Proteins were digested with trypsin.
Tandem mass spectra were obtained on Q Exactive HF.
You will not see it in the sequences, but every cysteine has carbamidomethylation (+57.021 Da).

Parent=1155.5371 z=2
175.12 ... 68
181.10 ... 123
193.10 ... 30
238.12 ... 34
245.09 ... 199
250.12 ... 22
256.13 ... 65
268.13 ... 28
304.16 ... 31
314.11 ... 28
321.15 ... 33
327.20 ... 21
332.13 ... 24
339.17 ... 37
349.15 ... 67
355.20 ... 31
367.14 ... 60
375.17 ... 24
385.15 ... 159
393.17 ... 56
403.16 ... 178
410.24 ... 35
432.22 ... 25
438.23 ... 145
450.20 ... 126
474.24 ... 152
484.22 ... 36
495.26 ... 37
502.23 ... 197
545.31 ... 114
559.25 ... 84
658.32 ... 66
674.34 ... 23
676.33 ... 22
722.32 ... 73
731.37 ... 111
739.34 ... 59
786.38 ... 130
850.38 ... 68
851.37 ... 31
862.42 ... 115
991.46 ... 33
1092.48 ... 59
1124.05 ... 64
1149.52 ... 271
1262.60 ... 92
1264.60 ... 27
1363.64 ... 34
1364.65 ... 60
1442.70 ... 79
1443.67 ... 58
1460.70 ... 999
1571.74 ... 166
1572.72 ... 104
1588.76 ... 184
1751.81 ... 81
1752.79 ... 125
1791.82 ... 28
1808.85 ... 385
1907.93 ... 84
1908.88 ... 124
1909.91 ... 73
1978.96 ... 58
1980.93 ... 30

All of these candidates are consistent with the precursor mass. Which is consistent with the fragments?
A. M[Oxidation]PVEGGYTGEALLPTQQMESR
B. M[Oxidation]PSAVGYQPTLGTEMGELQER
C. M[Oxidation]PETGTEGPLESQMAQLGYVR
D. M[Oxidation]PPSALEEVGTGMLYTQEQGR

Answer: B
Ion matches (b and y): 4 for A, 25 for B, 2 for C and 2 for D.

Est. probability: 99%
Fragment matches:
175.12: y(1)
304.16: y(2)
432.22: y(3)
545.31: y(4)
674.34: y(5)
731.37: y(6)
862.42: y(7)
991.46: y(8)
1092.48: y(9)
1149.52: y(10)
1262.60: y(11)
1363.64: y(12)
1460.70: y(13)
1588.76: y(14)
1751.81: y(15)
1808.85: y(16)
1907.93: y(17)
1978.96: y(18)
245.09: b(2)
332.13: b(3)
403.16: b(4)
502.23: b(5)
559.25: b(6)
722.32: b(7)
850.38: b(8)
1442.70: y(13)-H2O
1443.67: y(13)-NH3
1571.74: y(14)-NH3
786.38: y(14)-NH3++
1791.82: y(16)-NH3
181.10: b(2)-CH4SO
268.13: b(3)-CH4SO
314.11: b(3)-H2O
339.17: b(4)-CH4SO
385.15: b(4)-H2O
438.23: b(5)-CH4SO
484.22: b(5)-H2O
495.26: b(6)-CH4SO
658.32: b(7)-CH4SO
1572.72: b(16)-CH4SO
375.17: a(4)
474.24: a(5)
238.12: internal PSA-H2O
256.13: internal PSA
349.15: internal GYQ
355.20: internal PSAV